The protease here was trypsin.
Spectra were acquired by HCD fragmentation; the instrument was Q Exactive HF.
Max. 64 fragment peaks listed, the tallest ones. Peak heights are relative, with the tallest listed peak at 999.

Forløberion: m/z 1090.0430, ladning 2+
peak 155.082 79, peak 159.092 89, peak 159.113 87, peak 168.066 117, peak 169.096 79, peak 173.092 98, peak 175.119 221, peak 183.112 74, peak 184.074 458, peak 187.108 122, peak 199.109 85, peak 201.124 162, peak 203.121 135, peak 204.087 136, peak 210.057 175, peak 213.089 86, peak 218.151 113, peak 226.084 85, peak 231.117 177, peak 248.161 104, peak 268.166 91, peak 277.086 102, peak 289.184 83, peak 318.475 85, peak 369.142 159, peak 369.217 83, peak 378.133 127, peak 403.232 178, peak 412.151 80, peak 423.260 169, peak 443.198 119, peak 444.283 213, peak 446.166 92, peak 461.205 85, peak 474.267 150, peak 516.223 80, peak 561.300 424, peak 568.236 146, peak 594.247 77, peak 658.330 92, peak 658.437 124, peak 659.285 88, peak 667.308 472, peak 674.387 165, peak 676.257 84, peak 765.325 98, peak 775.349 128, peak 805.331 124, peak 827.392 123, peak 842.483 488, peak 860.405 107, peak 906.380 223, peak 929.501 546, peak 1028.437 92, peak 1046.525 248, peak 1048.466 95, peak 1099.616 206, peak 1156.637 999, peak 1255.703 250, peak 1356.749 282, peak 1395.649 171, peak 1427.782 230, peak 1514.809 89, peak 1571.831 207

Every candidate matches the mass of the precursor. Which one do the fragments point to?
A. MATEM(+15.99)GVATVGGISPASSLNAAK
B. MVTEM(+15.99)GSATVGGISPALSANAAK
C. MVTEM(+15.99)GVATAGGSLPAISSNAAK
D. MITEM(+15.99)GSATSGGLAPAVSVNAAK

Select B (MVTEM(+15.99)GSATVGGISPALSANAAK). In terms of matched b and y ions, the counts are 3 for A, 17 for B, 7 for C and 3 for D.

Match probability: 99%
What each peak is:
155.082 → internal-AT-H2O
169.096 → internal-PA
173.092 → internal-AT
201.124 → y2-NH3
203.121 → a2
218.151 → y2
231.117 → b2
277.086 → internal-EM(+15.99)
289.184 → y3
369.217 → internal-ISPA
378.133 → internal-TEM(+15.99)
403.232 → y4
443.198 → b4-H2O
461.205 → b4
474.267 → y5
561.300 → y6
674.387 → y7
805.331 → b8-H2O
842.483 → y9
906.380 → b9-H2O
929.501 → y10
1099.616 → y12
1156.637 → y13
1255.703 → y14
1356.749 → y15
1427.782 → y16
1514.809 → y17
1571.831 → y18